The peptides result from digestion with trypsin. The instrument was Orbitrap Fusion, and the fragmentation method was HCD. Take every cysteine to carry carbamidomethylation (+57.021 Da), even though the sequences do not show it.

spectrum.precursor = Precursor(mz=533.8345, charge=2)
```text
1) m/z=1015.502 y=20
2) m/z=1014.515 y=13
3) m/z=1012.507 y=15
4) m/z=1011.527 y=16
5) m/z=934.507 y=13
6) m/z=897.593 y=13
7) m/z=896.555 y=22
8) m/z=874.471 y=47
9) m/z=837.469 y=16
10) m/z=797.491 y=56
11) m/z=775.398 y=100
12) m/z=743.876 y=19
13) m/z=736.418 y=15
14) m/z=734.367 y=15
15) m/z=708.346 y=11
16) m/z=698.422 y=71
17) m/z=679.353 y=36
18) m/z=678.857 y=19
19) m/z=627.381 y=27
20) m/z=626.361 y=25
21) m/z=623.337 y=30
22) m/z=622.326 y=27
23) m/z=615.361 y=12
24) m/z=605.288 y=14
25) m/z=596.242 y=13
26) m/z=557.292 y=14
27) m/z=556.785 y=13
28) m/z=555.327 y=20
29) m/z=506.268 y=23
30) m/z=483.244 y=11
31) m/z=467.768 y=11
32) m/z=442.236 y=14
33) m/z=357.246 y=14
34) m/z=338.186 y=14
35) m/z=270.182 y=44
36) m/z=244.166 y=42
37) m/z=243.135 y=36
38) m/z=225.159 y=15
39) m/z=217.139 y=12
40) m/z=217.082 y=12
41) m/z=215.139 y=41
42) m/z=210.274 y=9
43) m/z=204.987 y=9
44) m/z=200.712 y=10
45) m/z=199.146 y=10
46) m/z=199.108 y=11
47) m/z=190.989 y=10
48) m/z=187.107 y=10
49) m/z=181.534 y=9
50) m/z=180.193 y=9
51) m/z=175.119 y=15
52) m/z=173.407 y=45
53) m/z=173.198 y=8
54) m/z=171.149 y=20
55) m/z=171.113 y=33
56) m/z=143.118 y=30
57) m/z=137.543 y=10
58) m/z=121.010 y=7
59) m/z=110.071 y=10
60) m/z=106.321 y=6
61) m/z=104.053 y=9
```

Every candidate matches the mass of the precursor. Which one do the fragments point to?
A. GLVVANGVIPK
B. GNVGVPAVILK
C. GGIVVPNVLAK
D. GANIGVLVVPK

Which one? A, GLVVANGVIPK.

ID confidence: very strong
Identified fragments: y_7+ = 698.422, y_8+ = 797.491, b_3+ = 270.182, y_2+ = 244.166, b_2+ = 171.113, a_2+ = 143.118, y_6+ = 627.381, y_9+ = 896.555, y_3+ = 357.246